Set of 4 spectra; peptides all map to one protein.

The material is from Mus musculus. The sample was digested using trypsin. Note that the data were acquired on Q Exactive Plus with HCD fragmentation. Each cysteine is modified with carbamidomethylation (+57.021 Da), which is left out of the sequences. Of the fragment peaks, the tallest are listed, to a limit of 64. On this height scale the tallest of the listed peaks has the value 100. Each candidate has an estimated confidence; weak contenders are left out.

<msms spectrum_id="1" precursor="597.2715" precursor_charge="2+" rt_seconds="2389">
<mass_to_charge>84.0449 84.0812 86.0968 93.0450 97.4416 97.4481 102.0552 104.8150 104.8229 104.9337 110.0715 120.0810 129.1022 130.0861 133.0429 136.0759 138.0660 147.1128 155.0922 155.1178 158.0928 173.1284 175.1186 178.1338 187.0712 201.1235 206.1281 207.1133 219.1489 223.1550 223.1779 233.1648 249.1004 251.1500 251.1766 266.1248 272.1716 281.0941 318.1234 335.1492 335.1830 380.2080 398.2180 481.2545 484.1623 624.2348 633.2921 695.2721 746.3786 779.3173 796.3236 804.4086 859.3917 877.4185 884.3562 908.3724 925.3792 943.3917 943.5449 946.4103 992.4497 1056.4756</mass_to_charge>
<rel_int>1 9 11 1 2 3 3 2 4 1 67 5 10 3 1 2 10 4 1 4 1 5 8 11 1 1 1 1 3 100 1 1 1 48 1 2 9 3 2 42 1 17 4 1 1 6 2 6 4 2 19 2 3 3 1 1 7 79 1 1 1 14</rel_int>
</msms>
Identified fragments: 175.1186 [y1], 335.1492 [y2], 624.2348 [y5], 695.2721 [y6], 796.3236 [y7], 943.3917 [y8], 1056.4756 [y9], 251.1500 [b2], 398.2180 [b3], 859.3917 [b8], 158.0928 [y1-NH3], 318.1234 [y2-NH3], 925.3792 [y8-H2O], 380.2080 [b3-H2O], 481.2545 [b4-H2O], 223.1550 [a2], 86.0968 [immonium L/I], 110.0715 [immonium H], 120.0810 [immonium F], 133.0429 [immonium C(cam)]
ID: HIFTASSDCR (prob. 99%)

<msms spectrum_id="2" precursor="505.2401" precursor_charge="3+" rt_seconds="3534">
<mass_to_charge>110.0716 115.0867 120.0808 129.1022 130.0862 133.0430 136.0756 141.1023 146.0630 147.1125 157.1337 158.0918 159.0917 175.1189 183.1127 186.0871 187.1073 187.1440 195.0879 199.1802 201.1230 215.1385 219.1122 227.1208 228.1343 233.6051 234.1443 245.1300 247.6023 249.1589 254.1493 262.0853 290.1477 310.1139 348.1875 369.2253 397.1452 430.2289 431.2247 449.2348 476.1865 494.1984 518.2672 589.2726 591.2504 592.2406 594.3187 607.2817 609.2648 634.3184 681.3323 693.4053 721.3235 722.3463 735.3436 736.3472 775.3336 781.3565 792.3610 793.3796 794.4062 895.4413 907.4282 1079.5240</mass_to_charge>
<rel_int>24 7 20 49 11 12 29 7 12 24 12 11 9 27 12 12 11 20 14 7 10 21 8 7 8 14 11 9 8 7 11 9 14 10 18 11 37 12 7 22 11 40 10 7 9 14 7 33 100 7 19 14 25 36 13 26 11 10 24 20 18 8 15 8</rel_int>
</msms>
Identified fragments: 147.1125 [y1], 234.1443 [y2], 348.1875 [y3], 449.2348 [y4], 609.2648 [y5], 722.3463 [y6], 793.3796 [y7], 907.4282 [y8], 195.0879 [b2], 310.1139 [b3], 397.1452 [b4], 494.1984 [b5], 247.6023 [b5^2], 607.2817 [b6], 721.3235 [b7], 792.3610 [b8], 129.1022 [y1-H2O], 130.0862 [y1-NH3], 431.2247 [y4-H2O], 591.2504 [y5-H2O], 592.2406 [y5-NH3], 476.1865 [b5-H2O], 589.2726 [b6-H2O], 775.3336 [b8-NH3], 158.0918 [internal NA-CO], 186.0871 [internal NA], 228.1343 [internal IN], 262.0853 [internal CT], 110.0716 [immonium H], 133.0430 [immonium C(cam)]
ID: GHDSPINAICTNSK (prob. 99%)

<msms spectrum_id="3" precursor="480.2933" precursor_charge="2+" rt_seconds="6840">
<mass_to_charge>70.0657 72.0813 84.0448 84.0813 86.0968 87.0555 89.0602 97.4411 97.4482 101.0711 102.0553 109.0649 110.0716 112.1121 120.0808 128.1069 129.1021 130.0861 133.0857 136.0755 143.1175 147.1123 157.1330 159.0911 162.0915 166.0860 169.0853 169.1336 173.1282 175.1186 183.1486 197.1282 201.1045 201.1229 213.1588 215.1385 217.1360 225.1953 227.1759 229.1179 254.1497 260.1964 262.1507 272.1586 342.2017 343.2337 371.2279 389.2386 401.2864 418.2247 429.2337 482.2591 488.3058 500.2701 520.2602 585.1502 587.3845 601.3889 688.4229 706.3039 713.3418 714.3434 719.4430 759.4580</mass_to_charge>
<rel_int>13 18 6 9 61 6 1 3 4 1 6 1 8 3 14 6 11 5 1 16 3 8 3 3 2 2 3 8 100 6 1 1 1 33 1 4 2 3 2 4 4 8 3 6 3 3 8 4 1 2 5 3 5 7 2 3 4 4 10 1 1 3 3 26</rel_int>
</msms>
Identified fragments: 147.1123 [y1], 260.1964 [y2], 389.2386 [y3], 488.3058 [y4], 601.3889 [y5], 688.4229 [y6], 759.4580 [y7], 201.1229 [b2], 272.1586 [b3], 129.1021 [y1-H2O], 130.0861 [y1-NH3], 371.2279 [y3-H2O], 254.1497 [b3-H2O], 173.1282 [a2], 213.1588 [internal LV], 229.1179 [internal VE], 342.2017 [internal LVE], 429.2337 [internal SLVE], 72.0813 [immonium V], 84.0448 [immonium E-H2O], 84.0813 [immonium K-NH3], 86.0968 [immonium L/I], 102.0553 [immonium E]
ID: SLASLVEIK (prob. 99%)

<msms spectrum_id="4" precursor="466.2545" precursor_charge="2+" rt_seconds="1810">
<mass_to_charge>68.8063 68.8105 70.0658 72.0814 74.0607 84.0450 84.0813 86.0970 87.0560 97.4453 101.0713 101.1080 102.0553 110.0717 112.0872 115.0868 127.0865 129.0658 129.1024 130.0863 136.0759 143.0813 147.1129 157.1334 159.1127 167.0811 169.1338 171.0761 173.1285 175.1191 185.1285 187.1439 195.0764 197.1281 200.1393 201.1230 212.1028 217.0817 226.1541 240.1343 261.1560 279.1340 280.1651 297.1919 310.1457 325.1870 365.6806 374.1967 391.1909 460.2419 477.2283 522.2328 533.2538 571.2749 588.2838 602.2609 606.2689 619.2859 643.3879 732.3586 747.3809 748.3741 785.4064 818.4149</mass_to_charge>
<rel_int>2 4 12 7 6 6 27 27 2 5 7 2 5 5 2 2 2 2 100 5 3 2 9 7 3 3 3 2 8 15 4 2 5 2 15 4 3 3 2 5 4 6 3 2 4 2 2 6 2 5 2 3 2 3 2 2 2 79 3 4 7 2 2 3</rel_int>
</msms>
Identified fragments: 175.1191 [y1], 391.1909 [y3], 522.2328 [y4], 619.2859 [y5], 310.1457 [y5^2], 747.3809 [y6], 374.1967 [y6^2], 818.4149 [y7], 185.1285 [b2], 602.2609 [y5-NH3], 365.6806 [y6-NH3^2], 197.1281 [b4-NH3^2], 157.1334 [a2], 297.1919 [internal AKP], 70.0658 [immonium P], 84.0450 [immonium E-H2O], 84.0813 [immonium K-NH3], 86.0970 [immonium L/I], 101.1080 [immonium K], 102.0553 [immonium E], 112.0872 [immonium R-NH3]
ID: LAKPMSER (prob. 99%)

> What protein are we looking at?
Kinesin-like protein KIF21B (Kif21b, Q9QXL1).